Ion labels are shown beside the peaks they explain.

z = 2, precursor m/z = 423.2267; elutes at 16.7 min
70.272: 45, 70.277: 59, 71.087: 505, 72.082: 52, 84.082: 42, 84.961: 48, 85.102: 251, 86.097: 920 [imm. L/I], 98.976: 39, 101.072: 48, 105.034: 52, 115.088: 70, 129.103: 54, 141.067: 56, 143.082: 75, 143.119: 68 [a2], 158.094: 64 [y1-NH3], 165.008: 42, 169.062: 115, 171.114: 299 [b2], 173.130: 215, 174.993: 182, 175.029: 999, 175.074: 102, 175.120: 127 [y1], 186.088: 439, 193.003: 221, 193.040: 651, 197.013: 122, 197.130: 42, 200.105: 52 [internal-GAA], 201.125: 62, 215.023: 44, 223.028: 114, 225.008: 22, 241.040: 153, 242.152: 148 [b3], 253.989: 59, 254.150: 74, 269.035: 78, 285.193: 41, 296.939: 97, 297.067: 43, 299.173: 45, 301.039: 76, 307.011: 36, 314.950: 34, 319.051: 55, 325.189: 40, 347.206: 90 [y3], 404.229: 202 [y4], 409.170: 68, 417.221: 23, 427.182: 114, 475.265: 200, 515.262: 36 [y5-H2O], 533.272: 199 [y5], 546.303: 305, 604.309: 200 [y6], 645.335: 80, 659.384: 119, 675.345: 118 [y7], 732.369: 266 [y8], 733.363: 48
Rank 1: LGAAEGTAR
Reliability: almost certain
Molecular formula: C34H60N12O13
Precursor mass error: -1.7 ppm
Bonds covered: 7 of 8
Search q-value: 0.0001
Order not shown by the fragments: T7-A8

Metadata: Proteins were cut into peptides with trypsin. Measurements were performed with Q Exactive as the instrument.